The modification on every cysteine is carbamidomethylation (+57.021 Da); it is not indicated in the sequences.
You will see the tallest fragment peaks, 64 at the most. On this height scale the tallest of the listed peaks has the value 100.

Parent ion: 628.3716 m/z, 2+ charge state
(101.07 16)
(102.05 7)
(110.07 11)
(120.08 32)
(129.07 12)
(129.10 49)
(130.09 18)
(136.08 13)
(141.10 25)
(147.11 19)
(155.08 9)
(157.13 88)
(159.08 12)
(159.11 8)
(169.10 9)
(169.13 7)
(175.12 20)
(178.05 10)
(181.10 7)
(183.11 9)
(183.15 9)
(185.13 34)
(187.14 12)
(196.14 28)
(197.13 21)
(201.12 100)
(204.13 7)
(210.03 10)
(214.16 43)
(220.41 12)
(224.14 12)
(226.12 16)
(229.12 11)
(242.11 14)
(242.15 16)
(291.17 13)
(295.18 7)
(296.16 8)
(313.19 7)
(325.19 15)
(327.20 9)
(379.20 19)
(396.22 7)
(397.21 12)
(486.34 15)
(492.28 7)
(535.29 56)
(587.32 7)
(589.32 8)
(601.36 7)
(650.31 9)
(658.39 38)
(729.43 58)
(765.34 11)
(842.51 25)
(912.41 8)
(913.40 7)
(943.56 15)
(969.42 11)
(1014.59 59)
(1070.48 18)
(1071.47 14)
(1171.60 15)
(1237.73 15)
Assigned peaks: 175.12 y1, 486.34 y4, 601.36 y5, 658.39 y6, 729.43 y7, 842.51 y8, 943.56 y9, 1014.59 y10, 242.15 b2, 313.19 b3, 224.14 b2-H2O, 295.18 b3-H2O, 296.16 b3-NH3, 396.22 b4-H2O, 397.21 b4-NH3, 101.07 a1, 214.16 a2
Top hit: QIATLAGDVVLR
Estimated probability: 99%
Alternatives: none
Modified residues: none | Chemical formula: C55H98N16O17 | Theoretical neutral mass: 1254.7296 Da | Mass error: -0.7 ppm | Explained intensity: 30% | Precursor neutral mass: 1254.729 Da | Order not shown by the fragments: Q1-I2, V9-L11

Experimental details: Protease for the digest: trypsin. Acquired on Orbitrap Fusion. Multiply charged fragments may be listed at their singly charged m/z, since the data were charge-deconvoluted.